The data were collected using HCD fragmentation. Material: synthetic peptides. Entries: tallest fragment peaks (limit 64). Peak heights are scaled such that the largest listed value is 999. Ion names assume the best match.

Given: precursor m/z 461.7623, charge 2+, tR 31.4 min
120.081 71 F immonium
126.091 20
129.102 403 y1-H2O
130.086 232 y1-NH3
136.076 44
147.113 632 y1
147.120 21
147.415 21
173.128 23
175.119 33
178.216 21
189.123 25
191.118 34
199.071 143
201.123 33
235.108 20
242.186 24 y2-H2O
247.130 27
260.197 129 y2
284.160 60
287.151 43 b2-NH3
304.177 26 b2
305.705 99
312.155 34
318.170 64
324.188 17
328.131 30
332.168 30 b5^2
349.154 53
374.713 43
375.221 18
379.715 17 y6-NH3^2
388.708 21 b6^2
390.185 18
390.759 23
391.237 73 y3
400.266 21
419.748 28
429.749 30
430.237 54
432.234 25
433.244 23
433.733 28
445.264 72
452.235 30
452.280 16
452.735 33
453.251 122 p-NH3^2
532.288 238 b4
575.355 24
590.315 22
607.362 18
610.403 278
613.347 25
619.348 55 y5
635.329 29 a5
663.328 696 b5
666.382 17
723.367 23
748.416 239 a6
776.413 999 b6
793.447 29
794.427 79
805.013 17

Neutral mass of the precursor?
That works out to 921.510 Da: (m/z − 1.00728) × 2.

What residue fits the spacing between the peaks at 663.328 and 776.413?
The gap equals 113.085 and corresponds to leucine or isoleucine (L/I), which has a residue mass of 113.084.

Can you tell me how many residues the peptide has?
7 residues in total.

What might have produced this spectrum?
FRVEMIK - 85%

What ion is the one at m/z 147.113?
m/z 147.113 is y1: the last residue (K), charge 1+.